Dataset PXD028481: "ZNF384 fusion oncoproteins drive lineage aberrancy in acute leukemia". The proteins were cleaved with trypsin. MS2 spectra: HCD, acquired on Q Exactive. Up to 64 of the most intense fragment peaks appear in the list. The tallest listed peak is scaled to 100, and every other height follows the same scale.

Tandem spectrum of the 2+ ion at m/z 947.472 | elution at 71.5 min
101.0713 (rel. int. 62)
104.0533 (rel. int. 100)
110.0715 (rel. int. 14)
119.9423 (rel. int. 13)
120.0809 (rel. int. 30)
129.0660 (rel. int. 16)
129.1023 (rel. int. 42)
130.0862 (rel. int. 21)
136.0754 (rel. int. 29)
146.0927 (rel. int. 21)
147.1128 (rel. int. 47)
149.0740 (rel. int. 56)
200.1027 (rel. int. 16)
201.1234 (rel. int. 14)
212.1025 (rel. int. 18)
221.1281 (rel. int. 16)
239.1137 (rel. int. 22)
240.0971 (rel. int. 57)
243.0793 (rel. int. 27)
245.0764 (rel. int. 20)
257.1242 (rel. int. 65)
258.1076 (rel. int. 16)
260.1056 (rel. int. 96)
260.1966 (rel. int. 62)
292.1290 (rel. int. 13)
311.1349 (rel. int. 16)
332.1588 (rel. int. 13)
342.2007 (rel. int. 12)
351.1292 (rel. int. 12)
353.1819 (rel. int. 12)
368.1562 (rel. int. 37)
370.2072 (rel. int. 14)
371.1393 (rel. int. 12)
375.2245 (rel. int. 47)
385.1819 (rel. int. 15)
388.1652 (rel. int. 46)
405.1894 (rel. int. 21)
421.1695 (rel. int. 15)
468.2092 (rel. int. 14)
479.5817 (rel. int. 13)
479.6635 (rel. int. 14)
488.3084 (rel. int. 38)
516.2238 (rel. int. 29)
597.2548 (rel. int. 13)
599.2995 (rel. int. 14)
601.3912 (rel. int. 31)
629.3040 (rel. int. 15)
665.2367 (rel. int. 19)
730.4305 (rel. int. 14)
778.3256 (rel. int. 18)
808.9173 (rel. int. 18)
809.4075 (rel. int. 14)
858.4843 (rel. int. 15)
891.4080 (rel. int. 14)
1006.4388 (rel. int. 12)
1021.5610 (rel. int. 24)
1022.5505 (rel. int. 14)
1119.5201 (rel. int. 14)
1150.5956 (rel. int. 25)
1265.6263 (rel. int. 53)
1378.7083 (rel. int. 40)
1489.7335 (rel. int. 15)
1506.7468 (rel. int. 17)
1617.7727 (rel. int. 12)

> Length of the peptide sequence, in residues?
Its length is 15 residues.

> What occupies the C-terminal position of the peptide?
It is lysine (K).

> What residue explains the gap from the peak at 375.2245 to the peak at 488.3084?
The residue mass of leucine or isoleucine (L/I) is 113.0841, which matches the gap of 113.0839.

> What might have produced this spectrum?
MQQQLDEYQELLDIK
Assignment confidence: 0.99
Lower-ranked matches: none close

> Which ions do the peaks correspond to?
Imm-Q	101.0713
Imm-M	104.0533
y1-H2O	129.1023
y1-NH3	130.0862
Imm-Y	136.0754
y1	147.1128
internal QE-H2O	240.0971
b2-NH3	243.0793
internal DE	245.0764
internal QQ	257.1242
internal QE	258.1076
b2	260.1056
y2	260.1966
internal YQ	292.1290
internal LLD	342.2007
internal QQL	370.2072
b3-NH3	371.1393
y3	375.2245
internal QQQ	385.1819
b3	388.1652
internal EYQ	421.1695
y4	488.3084
b4	516.2238
y5	601.3912
b5	629.3040
y6	730.4305
y13-H2O²⁺	808.9173
y13-NH3²⁺	809.4075
y7	858.4843
y8	1021.5610
y9	1150.5956
y10	1265.6263
y11	1378.7083
y12-NH3	1489.7335

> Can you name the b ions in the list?
b2, b3, b4 and b5.

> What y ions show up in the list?
y1, y2, y3, y4, y5, y6, y7, y8, y9, y10 and y11.

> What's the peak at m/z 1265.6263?
It is y10 at m/z 1265.6263: the last 10 residues (DEYQELLDIK), charge 1+.

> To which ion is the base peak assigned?
m/z 104.0533 = Imm-M; the immonium ion of methionine.